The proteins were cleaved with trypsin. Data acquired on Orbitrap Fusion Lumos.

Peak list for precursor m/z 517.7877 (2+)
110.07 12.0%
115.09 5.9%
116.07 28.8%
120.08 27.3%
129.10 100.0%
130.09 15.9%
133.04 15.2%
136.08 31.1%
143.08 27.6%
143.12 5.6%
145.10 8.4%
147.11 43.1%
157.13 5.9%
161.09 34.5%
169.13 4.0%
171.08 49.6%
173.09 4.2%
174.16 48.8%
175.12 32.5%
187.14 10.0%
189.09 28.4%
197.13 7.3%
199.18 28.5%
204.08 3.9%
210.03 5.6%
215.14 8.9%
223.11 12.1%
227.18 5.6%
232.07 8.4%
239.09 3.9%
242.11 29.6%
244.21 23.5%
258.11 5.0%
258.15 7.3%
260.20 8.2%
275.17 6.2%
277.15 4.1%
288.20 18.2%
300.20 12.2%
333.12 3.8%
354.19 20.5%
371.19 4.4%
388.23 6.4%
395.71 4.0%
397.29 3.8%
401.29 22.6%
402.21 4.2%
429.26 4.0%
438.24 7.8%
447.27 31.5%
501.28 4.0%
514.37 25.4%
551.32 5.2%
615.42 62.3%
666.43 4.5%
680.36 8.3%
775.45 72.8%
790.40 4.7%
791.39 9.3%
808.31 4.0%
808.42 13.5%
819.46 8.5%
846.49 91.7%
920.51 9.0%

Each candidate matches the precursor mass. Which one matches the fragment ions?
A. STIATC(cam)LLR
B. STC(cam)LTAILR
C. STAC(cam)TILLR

Pick C, STAC(cam)TILLR.

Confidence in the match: 0.99
Identified fragments: 175.12 is y1 +R; 288.20 is y2 +L; 401.29 is y3 +L; 514.37 is y4 +I; 615.42 is y5 +T; 775.45 is y6 +C(cam); 388.23 is y6++; 846.49 is y7 +A; 189.09 is b2 +ST; 171.08 is b2-H2O; 242.11 is b3-H2O; 161.09 is a2; 145.10 is int(TA-CO); 173.09 is int(TA); 187.14 is int(TI-CO); 197.13 is int(TI-H2O); 199.18 is int(IL-CO); 204.08 is int(AC(cam)-CO); 215.14 is int(TI); 227.18 is int(IL); 232.07 is int(AC(cam)); 333.12 is int(TAC(cam)); 133.04 is imm. C(cam)